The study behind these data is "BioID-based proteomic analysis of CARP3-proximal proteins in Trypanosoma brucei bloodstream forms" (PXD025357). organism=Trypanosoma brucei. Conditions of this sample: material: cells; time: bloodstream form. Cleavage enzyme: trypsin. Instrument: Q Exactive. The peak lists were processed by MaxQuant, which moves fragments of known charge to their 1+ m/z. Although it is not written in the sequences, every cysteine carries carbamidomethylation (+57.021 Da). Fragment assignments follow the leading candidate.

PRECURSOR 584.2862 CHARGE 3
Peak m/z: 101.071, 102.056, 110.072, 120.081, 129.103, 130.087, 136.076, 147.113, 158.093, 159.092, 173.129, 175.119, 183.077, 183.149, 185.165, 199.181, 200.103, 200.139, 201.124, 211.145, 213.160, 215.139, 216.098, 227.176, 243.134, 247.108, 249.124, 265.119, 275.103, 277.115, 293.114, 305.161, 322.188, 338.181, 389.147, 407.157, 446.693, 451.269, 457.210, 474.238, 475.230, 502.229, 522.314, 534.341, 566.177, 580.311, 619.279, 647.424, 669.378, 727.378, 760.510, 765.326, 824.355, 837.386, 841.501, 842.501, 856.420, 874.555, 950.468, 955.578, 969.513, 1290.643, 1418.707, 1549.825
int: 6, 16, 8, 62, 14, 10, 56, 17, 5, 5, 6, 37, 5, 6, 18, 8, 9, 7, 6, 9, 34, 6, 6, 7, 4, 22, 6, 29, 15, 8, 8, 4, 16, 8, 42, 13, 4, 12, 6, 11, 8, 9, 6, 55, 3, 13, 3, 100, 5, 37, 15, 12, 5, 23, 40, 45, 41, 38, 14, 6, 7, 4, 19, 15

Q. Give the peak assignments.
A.
101.07: Q immonium
102.06: E immonium
120.08: F immonium
136.08: Y immonium
158.09: y1-NH3
175.12: y1
338.18: y2
451.27: y3
580.31: y4
619.28: b6
727.38: y5
765.33: b7-NH3
856.42: y6
969.51: y7

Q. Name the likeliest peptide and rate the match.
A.
* TQNFAGYIEFELYR: firm

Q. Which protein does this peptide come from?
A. 65 kDa invariant surface glycoprotein (10C8.435, Q587F5), residues 64 to 77; number of other genes with the same peptide: 3.

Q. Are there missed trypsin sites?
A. No missed cleavages.

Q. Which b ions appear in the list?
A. b6.